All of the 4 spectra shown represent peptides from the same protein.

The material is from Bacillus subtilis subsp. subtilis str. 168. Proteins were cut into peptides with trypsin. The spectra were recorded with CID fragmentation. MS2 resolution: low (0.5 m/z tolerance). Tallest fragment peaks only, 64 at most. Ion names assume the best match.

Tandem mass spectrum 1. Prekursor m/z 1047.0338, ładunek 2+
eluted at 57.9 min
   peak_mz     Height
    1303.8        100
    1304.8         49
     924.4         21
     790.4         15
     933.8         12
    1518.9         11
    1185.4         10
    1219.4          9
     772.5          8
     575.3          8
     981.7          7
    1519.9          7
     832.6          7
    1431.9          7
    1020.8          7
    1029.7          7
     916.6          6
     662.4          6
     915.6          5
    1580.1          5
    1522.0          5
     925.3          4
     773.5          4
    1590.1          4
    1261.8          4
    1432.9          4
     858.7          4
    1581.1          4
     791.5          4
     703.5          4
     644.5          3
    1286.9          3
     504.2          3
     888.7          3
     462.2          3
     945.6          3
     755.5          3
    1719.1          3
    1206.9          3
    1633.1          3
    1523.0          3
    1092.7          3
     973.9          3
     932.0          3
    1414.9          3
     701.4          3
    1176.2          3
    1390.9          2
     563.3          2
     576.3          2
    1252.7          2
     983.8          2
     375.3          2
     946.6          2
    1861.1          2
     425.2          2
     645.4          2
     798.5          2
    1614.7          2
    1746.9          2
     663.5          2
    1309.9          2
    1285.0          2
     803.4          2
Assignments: 462.2 -> y4, 703.5 -> y6 +QL, 832.6 -> y7 +E, 945.6 -> y8 +L, 1092.7 -> y9 +F, 1206.9 -> y10 +N, 1303.8 -> y11 +P, 1431.9 -> y12 +Q, 1590.1 -> y14 +AS, 933.8 -> y16(2+) +FE, 375.3 -> b3 +NIF, 504.2 -> b4 +E, 662.4 -> b6 +AS, 790.4 -> b7 +Q, 1261.8 -> b11, 1390.9 -> b12 +E, 1746.9 -> b15 +QLD, 1286.9 -> y11-NH3, 1414.9 -> y12-NH3, 644.5 -> b6-H2O, 772.5 -> b7-H2O, 1518.9 -> y13 or b13, 663.5 -> b6 iso1, 791.5 -> b7 iso1, 1304.8 -> y11 iso1, 1432.9 -> y12 iso1
Proposed peptides:
* NIFEASQPNFLEQLDLSK - 0.99

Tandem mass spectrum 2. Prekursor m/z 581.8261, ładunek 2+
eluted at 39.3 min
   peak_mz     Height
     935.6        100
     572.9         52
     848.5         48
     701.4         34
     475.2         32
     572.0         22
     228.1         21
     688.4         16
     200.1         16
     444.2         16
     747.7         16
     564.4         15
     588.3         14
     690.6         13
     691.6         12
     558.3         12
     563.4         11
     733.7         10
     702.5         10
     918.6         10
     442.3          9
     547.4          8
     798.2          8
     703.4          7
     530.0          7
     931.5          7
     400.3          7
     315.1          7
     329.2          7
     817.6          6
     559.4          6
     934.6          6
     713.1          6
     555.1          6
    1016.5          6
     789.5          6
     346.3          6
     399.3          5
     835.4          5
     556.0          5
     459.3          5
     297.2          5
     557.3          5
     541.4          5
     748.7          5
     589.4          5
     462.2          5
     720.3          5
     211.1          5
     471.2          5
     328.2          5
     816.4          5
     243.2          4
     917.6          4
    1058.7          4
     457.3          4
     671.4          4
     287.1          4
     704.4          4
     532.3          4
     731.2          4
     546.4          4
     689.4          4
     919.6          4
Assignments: 346.3 -> y3 +QAK, 475.2 -> y4 +E, 588.3 -> y5 +I, 701.4 -> y6 +I, 848.5 -> y7 +F, 935.6 -> y8 +S, 228.1 -> b2 +NL, 315.1 -> b3 +S, 462.2 -> b4 +F, 688.4 -> b6 +II, 817.6 -> b7 +E, 1016.5 -> b9 +QA, 328.2 -> y3-H2O, 329.2 -> y3-NH3, 211.1 -> b2-NH3, 297.2 -> b3-H2O, 444.2 -> b4-H2O, 557.3 -> b5-H2O, 558.3 -> b5-NH3, 671.4 -> b6-NH3, 789.5 -> a7, 200.1 -> a2 or y2-H2O, 572.9 -> p-H2O(2+), 589.4 -> y5 iso1, 689.4 -> b6 iso1, 702.5 -> y6 iso1
Proposed peptides:
* NLSFIIEQAK - 0.99

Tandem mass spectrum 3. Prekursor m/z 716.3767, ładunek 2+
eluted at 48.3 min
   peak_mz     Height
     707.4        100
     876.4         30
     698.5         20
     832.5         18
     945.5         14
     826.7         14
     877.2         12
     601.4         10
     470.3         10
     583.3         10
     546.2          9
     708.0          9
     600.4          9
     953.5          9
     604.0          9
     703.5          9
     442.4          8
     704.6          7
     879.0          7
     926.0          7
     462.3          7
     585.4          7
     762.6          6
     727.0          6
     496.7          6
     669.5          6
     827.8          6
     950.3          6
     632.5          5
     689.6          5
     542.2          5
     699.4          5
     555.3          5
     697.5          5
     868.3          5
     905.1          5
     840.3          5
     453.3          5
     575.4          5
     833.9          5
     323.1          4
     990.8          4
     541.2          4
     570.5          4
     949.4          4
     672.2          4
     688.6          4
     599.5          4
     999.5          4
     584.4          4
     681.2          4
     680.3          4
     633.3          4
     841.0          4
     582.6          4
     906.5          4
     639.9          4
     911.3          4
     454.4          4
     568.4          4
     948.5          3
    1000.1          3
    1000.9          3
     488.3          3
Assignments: 462.3 -> y4, 575.4 -> y5 +L, 703.5 -> y6 +Q, 832.5 -> y7 +E, 945.5 -> y8 +L, 604.0 -> y10(2+) +NF, 600.4 -> b5, 323.1 -> b3-NH3, 470.3 -> b4-NH3, 583.3 -> b5-NH3, 840.3 -> b7-NH3, 953.5 -> b8-NH3, 707.4 -> p-H2O(2+), 584.4 -> b5-NH3 iso1
Proposed peptides:
* QPNFLEQLDLSK - 0.99

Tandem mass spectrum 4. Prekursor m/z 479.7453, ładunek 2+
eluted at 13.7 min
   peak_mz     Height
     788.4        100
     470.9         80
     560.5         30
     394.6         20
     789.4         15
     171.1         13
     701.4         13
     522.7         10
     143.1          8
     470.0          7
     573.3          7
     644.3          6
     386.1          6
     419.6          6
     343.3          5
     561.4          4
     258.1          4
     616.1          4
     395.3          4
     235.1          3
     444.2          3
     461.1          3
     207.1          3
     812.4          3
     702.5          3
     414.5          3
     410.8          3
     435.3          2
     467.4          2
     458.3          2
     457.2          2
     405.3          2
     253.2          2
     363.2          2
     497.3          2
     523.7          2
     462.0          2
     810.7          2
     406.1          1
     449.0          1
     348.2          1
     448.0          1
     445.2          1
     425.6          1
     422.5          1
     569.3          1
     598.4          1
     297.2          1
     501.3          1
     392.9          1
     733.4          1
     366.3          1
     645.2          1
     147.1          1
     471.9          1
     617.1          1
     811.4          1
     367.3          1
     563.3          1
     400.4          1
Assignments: 343.3 -> y3 +PVK, 573.3 -> y5 +DD, 644.3 -> y6 +A, 701.4 -> y7 +G, 788.4 -> y8 +S, 394.6 -> y8(2+), 444.2 -> y9(2+) +V, 171.1 -> b2 +AV, 258.1 -> b3 +S, 616.1 -> b7, 812.4 -> b9 +PV, 143.1 -> a2, 470.9 -> p-H2O(2+), 617.1 -> b7 iso1, 645.2 -> y6 iso1, 702.5 -> y7 iso1, 789.4 -> y8 iso1
Proposed peptides:
* AVSGADDPVK - 0.99

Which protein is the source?
Thiazole synthase (thiG, O31618).

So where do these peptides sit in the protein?
NIFEASQPNFLEQLDLSK (48-65), QPNFLEQLDLSK (54-65), NLSFIIEQAK (169-178), AVSGADDPVK (209-218).

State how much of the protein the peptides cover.
That is 38 of 256 residues, so 15%.